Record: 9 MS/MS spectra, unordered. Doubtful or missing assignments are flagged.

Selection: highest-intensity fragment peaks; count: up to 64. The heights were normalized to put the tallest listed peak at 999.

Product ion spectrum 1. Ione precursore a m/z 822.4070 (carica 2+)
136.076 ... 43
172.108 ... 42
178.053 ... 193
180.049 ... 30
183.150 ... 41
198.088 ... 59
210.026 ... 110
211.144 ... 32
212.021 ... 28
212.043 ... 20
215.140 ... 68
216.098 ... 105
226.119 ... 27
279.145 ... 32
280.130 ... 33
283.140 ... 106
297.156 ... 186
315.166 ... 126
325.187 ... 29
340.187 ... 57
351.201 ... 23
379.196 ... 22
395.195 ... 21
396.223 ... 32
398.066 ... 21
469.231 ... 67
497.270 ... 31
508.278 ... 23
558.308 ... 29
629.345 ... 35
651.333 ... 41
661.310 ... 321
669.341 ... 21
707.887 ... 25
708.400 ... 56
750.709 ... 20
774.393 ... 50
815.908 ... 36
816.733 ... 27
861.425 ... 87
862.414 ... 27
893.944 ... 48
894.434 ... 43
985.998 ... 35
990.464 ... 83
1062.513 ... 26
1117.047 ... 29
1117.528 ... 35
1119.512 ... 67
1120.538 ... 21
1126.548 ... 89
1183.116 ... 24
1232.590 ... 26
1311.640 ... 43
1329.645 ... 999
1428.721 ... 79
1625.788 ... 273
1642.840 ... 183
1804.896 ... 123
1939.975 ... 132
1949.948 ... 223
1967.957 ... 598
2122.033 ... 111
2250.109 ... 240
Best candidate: QSVPLEESLPTC[+57.0215]QR [0.99]
Formula: C68H114N20O25S | Calculated mass: 1642.7985 Da
Labelled peaks: 661.310 y5, 774.393 y6, 861.425 y7, 990.464 y8, 1119.512 y9, 1232.590 y10, 1329.645 y11, 1428.721 y12, 216.098 b2, 315.166 b3, 1311.640 y11-H2O, 198.088 b2-H2O, 297.156 b3-H2O, 395.195 b4-NH3, 508.278 b5-NH3, 340.187 int PLE, 469.231 int PLEE, 669.341 int PLEESL

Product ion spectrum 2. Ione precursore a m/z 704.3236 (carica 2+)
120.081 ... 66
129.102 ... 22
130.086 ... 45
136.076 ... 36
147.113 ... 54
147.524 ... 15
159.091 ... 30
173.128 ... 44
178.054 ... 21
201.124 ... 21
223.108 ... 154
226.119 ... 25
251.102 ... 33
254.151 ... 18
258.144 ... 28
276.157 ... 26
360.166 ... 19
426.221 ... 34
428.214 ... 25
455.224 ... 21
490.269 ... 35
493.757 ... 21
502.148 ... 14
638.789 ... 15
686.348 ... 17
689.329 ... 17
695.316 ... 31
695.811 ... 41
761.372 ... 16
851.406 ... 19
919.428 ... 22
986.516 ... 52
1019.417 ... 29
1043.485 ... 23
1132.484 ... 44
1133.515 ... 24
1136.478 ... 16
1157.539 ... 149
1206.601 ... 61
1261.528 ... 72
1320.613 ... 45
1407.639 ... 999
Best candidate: SYNDELQFLEK and a sodium ion in place of a proton (+21.982 Da), position not fixed by the fragments [0.90]
Labelled peaks: 147.113 y1, 276.157 y2, 1043.485 y8, 1157.539 y9, 1320.613 y10, 251.102 b2, 502.148 b4, 1019.417 b8, 1132.484 b9, 1261.528 b10, 129.102 y1-H2O, 130.086 y1-NH3, 258.144 y2-H2O, 223.108 a2, 695.316 precursor-H2O(2+), 695.811 precursor-NH3(2+), 1407.639 precursor, 120.081 F immonium, 136.076 Y immonium

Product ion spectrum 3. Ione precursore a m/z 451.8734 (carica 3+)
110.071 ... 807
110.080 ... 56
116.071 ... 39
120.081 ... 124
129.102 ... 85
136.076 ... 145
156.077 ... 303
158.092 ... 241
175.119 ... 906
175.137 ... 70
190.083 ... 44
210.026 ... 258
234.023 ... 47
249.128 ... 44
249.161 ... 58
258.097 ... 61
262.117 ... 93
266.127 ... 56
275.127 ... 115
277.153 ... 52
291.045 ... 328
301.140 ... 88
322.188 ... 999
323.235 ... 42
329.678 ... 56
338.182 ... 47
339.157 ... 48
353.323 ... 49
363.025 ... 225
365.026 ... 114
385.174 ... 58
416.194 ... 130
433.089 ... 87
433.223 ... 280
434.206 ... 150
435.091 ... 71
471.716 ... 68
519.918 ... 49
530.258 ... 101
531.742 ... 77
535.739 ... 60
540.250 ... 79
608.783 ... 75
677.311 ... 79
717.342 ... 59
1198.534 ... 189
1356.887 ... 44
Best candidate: HHHQHQHQHQ [0.70]
Labelled peaks: 608.783 y9(2+), 275.127 b2, 540.250 b4, 677.311 b5, 339.157 b5(2+), 471.716 b7(2+), 535.739 b8(2+), 266.127 y2-H2O, 531.742 y8-NH3(2+), 262.117 b4-NH3(2+), 110.071 H immonium

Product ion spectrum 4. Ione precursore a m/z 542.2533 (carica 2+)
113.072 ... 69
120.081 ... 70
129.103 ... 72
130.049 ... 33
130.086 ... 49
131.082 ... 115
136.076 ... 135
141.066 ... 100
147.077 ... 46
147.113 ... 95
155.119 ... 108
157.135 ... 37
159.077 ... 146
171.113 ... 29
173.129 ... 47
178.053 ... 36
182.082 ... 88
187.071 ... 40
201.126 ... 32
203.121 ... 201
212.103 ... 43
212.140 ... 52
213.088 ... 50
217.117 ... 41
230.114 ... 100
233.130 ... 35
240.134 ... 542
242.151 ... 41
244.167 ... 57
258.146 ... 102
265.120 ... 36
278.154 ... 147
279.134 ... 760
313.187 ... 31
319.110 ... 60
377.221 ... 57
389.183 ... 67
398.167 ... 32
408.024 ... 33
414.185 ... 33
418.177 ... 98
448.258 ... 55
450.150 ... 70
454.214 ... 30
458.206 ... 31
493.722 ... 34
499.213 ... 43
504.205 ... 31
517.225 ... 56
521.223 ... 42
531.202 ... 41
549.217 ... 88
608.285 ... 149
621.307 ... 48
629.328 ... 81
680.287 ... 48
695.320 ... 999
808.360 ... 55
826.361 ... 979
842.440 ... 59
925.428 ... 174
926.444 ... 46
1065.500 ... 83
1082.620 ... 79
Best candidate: GTVMSC[+57.0215]AVMK [0.99]
Formula: C43H78N12O14S3 | Calculated mass: 1082.4923 Da
Labelled peaks: 147.113 y1, 278.154 y2, 377.221 y3, 448.258 y4, 608.285 y5, 695.320 y6, 826.361 y7, 925.428 y8, 159.077 b2, 258.146 b3, 389.183 b4, 129.103 y1-H2O, 130.086 y1-NH3, 808.360 y7-H2O, 454.214 y8-H2O(2+), 141.066 b2-H2O, 240.134 b3-H2O, 458.206 b5-H2O, 131.082 a2, 171.113 int AV, 418.177 int SC[+57.0215]AV

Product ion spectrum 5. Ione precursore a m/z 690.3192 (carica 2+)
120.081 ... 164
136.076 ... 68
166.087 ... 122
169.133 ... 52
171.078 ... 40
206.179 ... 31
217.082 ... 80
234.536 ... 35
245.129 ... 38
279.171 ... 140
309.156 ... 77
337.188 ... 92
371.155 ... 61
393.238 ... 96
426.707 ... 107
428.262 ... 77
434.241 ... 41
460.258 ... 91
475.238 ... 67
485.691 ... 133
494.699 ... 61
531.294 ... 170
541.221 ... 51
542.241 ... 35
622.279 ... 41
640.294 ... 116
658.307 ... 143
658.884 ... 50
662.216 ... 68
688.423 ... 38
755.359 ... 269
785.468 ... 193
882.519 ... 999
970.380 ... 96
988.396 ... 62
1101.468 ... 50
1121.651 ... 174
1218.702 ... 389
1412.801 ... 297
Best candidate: TDSEDNPQTLLF [0.90]
Formula: C59H90N14O24 | Calculated mass: 1378.6252 Da
Labelled peaks: 166.087 y1, 279.171 y2, 217.082 b2, 988.396 b9, 1101.468 b10, 970.380 b9-H2O, 120.081 F immonium

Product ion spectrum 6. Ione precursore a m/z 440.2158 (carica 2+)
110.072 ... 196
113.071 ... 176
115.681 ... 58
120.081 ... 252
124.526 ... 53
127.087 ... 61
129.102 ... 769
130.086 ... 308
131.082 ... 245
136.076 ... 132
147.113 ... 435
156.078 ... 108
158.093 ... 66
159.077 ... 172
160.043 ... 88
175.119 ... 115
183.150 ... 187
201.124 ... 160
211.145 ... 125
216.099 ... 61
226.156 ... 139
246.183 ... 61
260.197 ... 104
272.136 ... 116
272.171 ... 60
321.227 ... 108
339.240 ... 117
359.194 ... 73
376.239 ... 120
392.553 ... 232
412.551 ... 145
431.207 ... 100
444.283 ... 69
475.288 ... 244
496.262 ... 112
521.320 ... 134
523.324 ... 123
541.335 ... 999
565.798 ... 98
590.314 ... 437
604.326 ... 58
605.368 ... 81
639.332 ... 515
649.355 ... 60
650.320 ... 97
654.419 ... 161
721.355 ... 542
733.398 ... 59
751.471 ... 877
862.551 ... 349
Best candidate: GTMDSQIK [0.99]
Formula: C35H62N10O14S | Calculated mass: 878.4168 Da
Labelled peaks: 147.113 y1, 260.197 y2, 475.288 y4, 590.314 y5, 721.355 y6, 159.077 b2, 129.102 y1-H2O, 130.086 y1-NH3, 131.082 a2, 431.207 precursor-H2O(2+)

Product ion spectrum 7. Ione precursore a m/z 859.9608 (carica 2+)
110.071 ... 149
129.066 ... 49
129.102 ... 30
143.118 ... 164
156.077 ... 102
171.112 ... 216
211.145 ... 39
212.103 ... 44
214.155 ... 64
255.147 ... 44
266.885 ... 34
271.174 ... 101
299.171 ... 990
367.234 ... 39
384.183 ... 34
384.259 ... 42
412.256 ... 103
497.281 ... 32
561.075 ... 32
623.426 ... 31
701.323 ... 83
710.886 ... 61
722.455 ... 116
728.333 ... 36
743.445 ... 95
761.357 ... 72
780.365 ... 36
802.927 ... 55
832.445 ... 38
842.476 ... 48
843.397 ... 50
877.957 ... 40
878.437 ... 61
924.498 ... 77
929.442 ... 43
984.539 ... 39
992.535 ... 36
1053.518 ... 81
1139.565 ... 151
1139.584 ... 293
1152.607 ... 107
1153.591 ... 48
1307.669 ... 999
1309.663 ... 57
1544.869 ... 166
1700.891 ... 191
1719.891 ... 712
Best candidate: GLQLPAPLLDSMVEVH [0.99]
Formula: C77H127N19O23S | Calculated mass: 1717.9073 Da
Labelled peaks: 156.077 y1, 255.147 y2, 384.183 y3, 701.323 y6, 929.442 y8, 1139.584 y10, 1307.669 y12, 710.886 y13(2+), 171.112 b2, 299.171 b3, 412.256 b4, 143.118 a2, 271.174 a3, 384.259 a4, 211.145 int LP, 110.071 H immonium

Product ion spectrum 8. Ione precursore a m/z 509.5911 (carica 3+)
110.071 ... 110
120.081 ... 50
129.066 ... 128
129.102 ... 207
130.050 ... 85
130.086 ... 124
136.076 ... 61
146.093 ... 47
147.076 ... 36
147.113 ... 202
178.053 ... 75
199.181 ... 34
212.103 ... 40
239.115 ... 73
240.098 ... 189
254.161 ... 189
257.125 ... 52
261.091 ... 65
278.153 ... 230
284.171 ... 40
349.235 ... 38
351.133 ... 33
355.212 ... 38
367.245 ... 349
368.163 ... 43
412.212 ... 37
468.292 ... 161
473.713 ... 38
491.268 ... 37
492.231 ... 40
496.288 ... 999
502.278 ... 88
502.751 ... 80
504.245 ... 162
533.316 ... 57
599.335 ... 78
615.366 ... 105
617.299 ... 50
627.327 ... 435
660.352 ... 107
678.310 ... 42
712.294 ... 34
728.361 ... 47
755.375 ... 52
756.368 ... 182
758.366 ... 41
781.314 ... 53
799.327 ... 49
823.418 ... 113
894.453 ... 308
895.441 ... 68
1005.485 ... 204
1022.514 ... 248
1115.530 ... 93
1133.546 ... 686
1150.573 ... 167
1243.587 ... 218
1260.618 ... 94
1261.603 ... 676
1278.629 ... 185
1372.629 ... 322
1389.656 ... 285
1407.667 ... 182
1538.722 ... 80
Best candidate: HTSPSSDSLLFAHK [0.90]
Formula: C67H103N19O22 | Calculated mass: 1525.7525 Da
Labelled peaks: 147.113 y1, 284.171 y2, 355.212 y3, 502.278 y4, 615.366 y5, 239.115 b2, 212.103 b4(2+), 712.294 b7, 799.327 b8, 1243.587 b12, 129.102 y1-H2O, 130.086 y1-NH3, 781.314 b8-H2O, 504.245 b10-H2O(2+), 110.071 H immonium, 120.081 F immonium

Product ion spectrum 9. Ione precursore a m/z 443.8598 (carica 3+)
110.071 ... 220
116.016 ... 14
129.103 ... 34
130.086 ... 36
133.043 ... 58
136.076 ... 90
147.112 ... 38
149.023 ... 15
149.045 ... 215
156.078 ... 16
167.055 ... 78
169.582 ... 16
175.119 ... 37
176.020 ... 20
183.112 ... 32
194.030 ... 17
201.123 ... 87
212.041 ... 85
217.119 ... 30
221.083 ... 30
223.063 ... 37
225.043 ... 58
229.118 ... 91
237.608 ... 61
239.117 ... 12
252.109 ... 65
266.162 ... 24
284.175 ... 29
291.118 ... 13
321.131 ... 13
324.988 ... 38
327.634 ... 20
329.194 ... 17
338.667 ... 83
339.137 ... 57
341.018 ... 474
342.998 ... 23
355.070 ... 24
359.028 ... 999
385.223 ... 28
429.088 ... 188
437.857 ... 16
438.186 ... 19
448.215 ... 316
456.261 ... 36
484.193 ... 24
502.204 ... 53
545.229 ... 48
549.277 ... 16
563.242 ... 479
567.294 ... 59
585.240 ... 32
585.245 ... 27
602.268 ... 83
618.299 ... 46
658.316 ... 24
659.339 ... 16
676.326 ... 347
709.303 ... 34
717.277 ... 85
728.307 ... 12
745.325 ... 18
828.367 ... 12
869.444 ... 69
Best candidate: HNSYTC[+57.0215]E[-18.0106]ATHK [0.45]; or HNSYT[-18.0106]C[+57.0215]EATHK [0.25]
Labelled peaks (top candidate): 147.112 y1, 284.175 y2, 385.223 y3, 456.261 y4, 567.294 y5, 828.367 y7, 252.109 b2, 339.137 b3, 502.204 b4, 129.103 y1-H2O, 130.086 y1-NH3, 266.162 y2-H2O, 549.277 y5-H2O, 709.303 y6-H2O, 321.131 b3-H2O, 484.193 b4-H2O, 585.240 b5-H2O, 437.857 precursor-H2O(3+), 438.186 precursor-NH3(3+), 110.071 H immonium, 133.043 C(cam) immonium, 136.076 Y immonium

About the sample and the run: The sample was taken from Homo sapiens. The study asks how the ubiquitin ligase adaptor SPOP modifies ZMYND8 in clear cell renal cell carcinoma and drives mTOR inhibitor resistance. For this dataset, tagged ZMYND8 was co-expressed with ubiquitin and SPOP in 293T cells and immunopurified (anti-HA or anti-Flag) to map ubiquitination sites. Cleaved with trypsin. Acquisition instrument: LTQ Orbitrap Elite. Note that fragments of known charge are reported as if singly charged.